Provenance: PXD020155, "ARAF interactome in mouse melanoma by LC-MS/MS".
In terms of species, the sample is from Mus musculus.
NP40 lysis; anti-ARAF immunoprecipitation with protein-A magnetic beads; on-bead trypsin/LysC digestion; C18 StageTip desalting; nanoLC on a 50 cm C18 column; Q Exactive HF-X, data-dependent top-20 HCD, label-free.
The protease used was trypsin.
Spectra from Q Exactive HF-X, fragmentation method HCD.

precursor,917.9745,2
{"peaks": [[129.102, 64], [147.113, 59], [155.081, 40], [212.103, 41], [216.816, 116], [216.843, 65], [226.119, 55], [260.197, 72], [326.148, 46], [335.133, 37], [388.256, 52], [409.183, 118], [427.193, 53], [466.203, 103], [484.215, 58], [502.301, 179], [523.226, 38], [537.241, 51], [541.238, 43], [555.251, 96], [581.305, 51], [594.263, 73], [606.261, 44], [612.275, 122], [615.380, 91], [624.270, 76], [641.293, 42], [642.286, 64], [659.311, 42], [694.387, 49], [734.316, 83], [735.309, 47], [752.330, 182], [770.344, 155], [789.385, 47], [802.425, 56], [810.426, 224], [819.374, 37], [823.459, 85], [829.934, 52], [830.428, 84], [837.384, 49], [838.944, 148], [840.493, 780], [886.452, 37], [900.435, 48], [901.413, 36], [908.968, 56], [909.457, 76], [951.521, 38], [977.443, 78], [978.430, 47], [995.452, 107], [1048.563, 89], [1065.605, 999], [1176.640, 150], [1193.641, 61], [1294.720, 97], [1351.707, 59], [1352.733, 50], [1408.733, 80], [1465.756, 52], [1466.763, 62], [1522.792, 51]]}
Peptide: SAGPGGGGTQPQPQLNQLK
Confidence: 0.99
Modifications: none; Elemental formula: C77H127N25O27; Monoisotopic mass: 1833.9333 Da; Matched intensity: 80%; Cleavages seen: 15 of 18; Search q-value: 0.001; Precursor neutral mass: 1833.934 Da; Specificity: one end was not made by the enzyme; Residues the ladder does not order: S1-A2, P11-Q12, P13-Q14
Fragment annotation:
y1-H2O 129.102
y1 147.113
GP internal 155.081
GPG internal 212.103
QP internal 226.119
y2 260.197
PGGGG internal 326.148
y3 388.256
b6-H2O 409.183
b6 427.193
b7-H2O 466.203
b7 484.215
y4 502.301
b8-H2O 523.226
b8 541.238
PQLNQ internal 581.305
y5 615.380
b9-H2O 624.270
b9 642.286
PQLNQL internal 694.387
b10-H2O 752.330
b10 770.344
y16^2 810.426
y7-NH3 823.459
y17-H2O^2 829.934
y17-NH3^2 830.428
y17^2 838.944
y7 840.493
prec-H2O^2 908.968
prec-NH3^2 909.457
y8-NH3 951.521
b12-H2O 977.443
b12-NH3 978.430
b12 995.452
y9-NH3 1048.563
y9 1065.605
y10-NH3 1176.640
y11 1294.720
y13 1408.733
y14 1465.756
y14 iso1 1466.763
y15 1522.792